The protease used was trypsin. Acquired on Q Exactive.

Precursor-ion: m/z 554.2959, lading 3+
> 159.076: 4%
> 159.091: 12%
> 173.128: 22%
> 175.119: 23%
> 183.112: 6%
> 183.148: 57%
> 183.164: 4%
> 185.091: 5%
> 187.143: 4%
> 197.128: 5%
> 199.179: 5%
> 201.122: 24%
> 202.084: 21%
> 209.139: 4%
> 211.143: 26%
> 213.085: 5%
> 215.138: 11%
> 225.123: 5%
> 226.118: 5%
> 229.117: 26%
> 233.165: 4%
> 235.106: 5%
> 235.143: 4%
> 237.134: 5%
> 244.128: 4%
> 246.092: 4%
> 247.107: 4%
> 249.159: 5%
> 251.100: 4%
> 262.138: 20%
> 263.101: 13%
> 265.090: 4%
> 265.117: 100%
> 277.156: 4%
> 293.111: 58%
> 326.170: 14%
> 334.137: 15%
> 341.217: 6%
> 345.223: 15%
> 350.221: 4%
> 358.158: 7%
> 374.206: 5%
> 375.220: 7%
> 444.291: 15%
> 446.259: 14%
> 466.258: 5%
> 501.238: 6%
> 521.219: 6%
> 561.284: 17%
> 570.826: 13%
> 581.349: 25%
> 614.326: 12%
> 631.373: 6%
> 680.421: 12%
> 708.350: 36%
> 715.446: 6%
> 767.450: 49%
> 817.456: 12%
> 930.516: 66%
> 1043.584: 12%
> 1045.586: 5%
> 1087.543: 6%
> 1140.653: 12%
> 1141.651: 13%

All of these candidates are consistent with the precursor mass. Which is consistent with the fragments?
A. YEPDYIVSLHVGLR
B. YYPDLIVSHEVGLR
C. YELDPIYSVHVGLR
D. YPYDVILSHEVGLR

Which one? C, YELDPIYSVHVGLR. In terms of matched b and y ions, the counts are 5 for A, 3 for B, 12 for C and 3 for D.

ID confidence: very high, 99%
Peak labels: a2 at 265.117 | y8 at 930.516 | b2 at 293.111 | int. PI-CO at 183.148 | y7 at 767.450 | int. LD at 229.117 | int. PI at 211.143 | y5 at 581.349 | int. LD-CO at 201.122 | y1 at 175.119 | y3 at 345.223 | y4 at 444.291 | int. LDP at 326.170 | y10 2+ at 570.826 | y10 iso1 at 1141.651 | y10 at 1140.653 | y9 at 1043.584 | y6 at 680.421 | y7-H2O 2+ at 375.220 | int. ELD at 358.158 | b4 at 521.219 | int. IY-CO at 249.159 | int. DP-CO at 185.091 | int. VH at 237.134 | int. PIY at 374.206 | int. DP at 213.085 | int. VH-CO at 209.139 | int. IY at 277.156 | int. YS at 251.100